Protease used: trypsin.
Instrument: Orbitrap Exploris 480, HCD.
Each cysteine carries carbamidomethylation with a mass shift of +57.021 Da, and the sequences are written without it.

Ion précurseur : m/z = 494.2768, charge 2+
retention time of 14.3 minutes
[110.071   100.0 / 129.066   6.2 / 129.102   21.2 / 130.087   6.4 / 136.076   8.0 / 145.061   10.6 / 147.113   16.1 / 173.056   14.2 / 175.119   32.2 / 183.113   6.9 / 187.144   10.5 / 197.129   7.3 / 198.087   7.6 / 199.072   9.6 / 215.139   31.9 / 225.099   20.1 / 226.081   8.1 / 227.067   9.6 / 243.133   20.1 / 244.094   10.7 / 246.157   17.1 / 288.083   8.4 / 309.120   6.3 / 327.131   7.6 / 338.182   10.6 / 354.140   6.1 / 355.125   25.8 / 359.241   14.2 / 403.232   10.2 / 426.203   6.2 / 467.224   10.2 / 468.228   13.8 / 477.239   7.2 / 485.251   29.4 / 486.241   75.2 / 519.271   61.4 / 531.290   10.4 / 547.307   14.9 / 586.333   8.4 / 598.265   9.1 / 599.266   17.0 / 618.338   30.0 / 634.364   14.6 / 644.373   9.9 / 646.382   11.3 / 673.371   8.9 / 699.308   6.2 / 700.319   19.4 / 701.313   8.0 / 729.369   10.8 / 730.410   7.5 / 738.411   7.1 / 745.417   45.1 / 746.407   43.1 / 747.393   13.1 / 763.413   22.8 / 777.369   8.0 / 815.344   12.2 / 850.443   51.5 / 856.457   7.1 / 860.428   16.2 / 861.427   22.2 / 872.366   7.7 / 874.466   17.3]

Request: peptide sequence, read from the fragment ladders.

The precursor's neutral mass is 986.539 Da, given m/z 494.2768 and charge 2+.

y series, C-terminal end first, starting from the mass of water plus a proton (19.018):
y1 147.113: +128.095 = K
y 403.232: +256.119 = maybe Q + Q
y 531.290: +128.058 = Q
y 644.373: +113.083 = L/I
y 745.417: +101.044 = T
y 874.466: +129.049 = E
Final y -> MH+: 113.08 = L/I

From these steps alone: LETLQ[256.119 Da]K. Each L may be isoleucine.

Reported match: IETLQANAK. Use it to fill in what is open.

ANA accounts for the 256.119 gap (calc. 256.117).
Total: 986.540 Da calculated, 986.539 Da from the precursor.

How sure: high
Other contenders: LETIQDLR (very low)
Assignments for the leading candidate: {"129.102": "y1-H2O", "130.087": "y1-NH3", "147.113": "y1", "215.139": "a2", "243.133": "b2", "403.232": "y4", "531.290": "y5", "644.373": "y6", "745.417": "y7", "856.457": "y8-H2O", "874.466": "y8"}